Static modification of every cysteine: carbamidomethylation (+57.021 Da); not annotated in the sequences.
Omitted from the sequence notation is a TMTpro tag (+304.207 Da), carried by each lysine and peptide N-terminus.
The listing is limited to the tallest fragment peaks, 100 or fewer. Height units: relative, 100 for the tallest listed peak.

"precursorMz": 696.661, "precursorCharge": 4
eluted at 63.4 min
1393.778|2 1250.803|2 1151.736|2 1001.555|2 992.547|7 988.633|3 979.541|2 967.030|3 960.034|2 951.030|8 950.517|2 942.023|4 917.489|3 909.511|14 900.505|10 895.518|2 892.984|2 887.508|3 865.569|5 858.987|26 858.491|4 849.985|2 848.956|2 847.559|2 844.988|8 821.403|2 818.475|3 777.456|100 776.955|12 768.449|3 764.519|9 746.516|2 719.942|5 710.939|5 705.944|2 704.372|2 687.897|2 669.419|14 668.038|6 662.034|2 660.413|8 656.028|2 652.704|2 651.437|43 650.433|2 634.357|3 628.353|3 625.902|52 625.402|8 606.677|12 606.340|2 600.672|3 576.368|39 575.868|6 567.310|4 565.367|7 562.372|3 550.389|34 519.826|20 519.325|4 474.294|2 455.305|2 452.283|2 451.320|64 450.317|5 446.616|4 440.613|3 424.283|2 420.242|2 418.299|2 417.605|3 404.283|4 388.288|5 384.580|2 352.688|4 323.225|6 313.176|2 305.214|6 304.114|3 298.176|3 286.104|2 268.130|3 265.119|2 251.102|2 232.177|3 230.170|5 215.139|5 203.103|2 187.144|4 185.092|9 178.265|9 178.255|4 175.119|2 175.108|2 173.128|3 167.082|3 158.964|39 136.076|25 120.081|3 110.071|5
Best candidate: AKTEIVSTDYTTTLTVK 0.99
Modifications: only the fixed ones; Matched intensity: 67%; Cleavages seen: 14 of 16; Source protein: Titin (Ttn, A2ASS6); Position in protein: 27623-27639; Species: Mus musculus; Observed mass: 2782.615 Da; Residues whose order the peaks leave open: A1-T3
Marked peaks: {"y1+": 451.320, "y2+": 550.389, "y3+": 651.437, "y4+": 764.519, "y5+": 865.569, "b3++": 455.305, "b4++": 519.826, "b5+": 1151.736, "b5++": 576.368, "b6+": 1250.803, "b6++": 625.902, "b7++": 669.419, "b8++": 719.942, "b9++": 777.456, "b10++": 858.987, "b11++": 909.511, "b12++": 960.034, "y4-H2O+": 746.516, "y5-H2O+": 847.559, "y5-H2O++": 424.283, "y15-H2O++": 979.541, "b7-H2O++": 660.413, "b8-H2O++": 710.939, "b9-H2O++": 768.449, "b10-H2O++": 849.985, "b11-H2O++": 900.505, "b12-H2O++": 951.030, "b13-H2O++": 1001.555, "internal TT-CO": 175.108, "internal TT-H2O": 185.092, "internal TL-CO": 187.144, "internal TT": 203.103, "internal TL": 215.139, "internal YT": 265.119, "internal STD-H2O": 286.104, "internal STD": 304.114, "imm. Y": 136.076, "cleaved tag": 305.214}

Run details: The sample material stems from Mus musculus. The sample: material: heart. The proteins had been digested by trypsin. Instrument and fragmentation method: Orbitrap Fusion Lumos, HCD.